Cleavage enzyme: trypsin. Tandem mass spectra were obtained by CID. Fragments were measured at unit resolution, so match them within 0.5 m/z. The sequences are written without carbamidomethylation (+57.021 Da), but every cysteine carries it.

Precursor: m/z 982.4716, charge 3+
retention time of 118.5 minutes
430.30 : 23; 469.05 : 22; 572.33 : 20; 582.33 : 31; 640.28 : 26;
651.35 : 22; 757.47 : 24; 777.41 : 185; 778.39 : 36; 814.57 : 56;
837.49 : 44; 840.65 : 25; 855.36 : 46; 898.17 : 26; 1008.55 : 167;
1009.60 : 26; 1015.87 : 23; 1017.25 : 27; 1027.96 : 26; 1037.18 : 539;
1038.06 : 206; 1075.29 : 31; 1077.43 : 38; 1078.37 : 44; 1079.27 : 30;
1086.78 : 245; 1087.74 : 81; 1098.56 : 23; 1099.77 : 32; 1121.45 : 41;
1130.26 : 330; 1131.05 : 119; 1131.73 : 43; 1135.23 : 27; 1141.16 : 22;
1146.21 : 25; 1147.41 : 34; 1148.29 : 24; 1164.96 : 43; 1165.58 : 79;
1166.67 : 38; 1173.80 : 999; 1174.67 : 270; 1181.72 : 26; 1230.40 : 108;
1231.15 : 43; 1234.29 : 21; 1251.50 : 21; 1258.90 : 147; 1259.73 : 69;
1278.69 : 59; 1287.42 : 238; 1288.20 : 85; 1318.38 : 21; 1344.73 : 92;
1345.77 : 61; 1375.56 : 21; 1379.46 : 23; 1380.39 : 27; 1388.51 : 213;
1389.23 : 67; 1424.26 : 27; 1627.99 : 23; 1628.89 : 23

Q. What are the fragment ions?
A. y6 at 777.41; y10 at 1165.58; y11 at 1278.69; y18++ at 1008.55; y19++ at 1037.18; y20++ at 1086.78; y21++ at 1130.26; y22++ at 1173.80; y23++ at 1230.40; y24++ at 1258.90; y25++ at 1287.42; y26++ at 1344.73; y27++ at 1388.51; b5 at 430.30; b7-H2O at 582.33; b10-H2O at 855.36; b13-H2O at 1098.56; y6 M+1 at 778.39; y10 M+1 at 1166.67

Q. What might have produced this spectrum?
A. VASDGGLSSVGSVSDSFDLSEATPEEFKK 99%

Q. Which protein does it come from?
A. Uncharacterized protein (Bd0276, Q6MR25, Bdellovibrio bacteriovorus), residues 41 to 69.